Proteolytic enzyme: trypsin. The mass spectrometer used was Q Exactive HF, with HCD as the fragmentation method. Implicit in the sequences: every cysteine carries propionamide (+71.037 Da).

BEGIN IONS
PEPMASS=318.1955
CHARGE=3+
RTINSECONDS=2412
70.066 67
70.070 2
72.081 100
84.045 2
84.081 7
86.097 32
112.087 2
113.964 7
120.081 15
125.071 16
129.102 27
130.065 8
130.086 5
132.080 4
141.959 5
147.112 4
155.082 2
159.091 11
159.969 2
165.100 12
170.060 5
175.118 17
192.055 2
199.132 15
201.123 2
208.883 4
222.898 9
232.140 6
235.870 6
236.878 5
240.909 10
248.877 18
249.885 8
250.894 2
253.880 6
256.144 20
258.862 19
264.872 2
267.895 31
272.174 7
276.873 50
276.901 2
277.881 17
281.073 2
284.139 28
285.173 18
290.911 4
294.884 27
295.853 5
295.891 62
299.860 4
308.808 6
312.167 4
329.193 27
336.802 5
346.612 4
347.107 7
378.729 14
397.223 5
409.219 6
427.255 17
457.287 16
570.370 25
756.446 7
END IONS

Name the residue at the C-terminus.
Arginine, symbol R.

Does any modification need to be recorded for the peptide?
No, nothing to report.

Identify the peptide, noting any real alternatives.
VPWLKPGR
Confidence in the match: 99%

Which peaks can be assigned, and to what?
70.066	Imm-P
72.081	Imm-V
84.081	Imm-K-NH3
86.097	Imm-L/I
112.087	Imm-R-NH3
159.091	Imm-W
165.100	y3++
175.118	y1
232.140	y2
285.173	y7+++
312.167	y3-NH3
329.193	y3
378.729	y6++
397.223	int PWL
427.255	y7++
457.287	y4
570.370	y5
756.446	y6